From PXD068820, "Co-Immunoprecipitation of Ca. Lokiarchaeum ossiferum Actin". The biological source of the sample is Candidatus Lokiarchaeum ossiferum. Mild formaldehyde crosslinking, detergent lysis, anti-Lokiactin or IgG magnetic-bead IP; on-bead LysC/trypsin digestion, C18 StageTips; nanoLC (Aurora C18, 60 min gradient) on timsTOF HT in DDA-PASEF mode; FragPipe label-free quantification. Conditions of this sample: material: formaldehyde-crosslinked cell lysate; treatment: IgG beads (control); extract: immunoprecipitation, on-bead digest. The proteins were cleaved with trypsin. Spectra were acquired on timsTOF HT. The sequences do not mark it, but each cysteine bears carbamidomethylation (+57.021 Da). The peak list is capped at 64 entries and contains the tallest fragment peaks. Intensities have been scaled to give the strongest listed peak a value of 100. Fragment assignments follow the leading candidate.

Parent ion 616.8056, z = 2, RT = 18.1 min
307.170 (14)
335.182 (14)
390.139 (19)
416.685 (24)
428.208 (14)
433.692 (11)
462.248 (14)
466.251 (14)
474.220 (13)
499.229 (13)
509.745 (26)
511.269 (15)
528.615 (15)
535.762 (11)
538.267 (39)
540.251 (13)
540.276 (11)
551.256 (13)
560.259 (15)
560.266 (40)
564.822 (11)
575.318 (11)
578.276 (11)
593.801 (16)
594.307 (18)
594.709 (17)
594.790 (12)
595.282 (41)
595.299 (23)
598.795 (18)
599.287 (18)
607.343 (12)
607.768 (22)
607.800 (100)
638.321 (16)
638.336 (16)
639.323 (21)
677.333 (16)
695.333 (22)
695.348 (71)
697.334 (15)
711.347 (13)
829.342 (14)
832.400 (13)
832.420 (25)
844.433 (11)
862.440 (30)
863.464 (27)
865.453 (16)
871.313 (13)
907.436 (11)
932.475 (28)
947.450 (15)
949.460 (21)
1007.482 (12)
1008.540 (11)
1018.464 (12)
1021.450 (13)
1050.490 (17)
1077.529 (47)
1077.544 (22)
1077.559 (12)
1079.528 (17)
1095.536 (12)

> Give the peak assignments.
638.321 [y7+] | 695.348 [y8+ +G] | 832.400 [y9+ +H] | 947.450 [y10+ +D] | 474.220 [y10++] | 1018.464 [y11+ +A] | 509.745 [y11++] | 560.266 [y12++ +T] | 538.267 [b5+] | 595.282 [b6+ +G] | 862.440 [b9+ +PAV] | 949.460 [b10+ +S] | 1077.529 [b12+ +GA] | 677.333 [y8-H2O+] | 551.256 [y12-H2O++] | 844.433 [b9-H2O+] | 607.800 [precursor-H2O++]

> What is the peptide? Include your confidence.
LTADHGPAVSGAH
Certainty: almost certain

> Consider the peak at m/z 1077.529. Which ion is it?
mz=1077.529; ion=b12+; description=the first 12 residues (LTADHGPAVSGA), charge 1+

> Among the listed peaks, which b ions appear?
b5, b6, b9, b10 and b12.

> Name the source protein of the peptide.
ATP citrate synthase (NEF87_000072, A0ABY6HJT3), residues 412 to 424.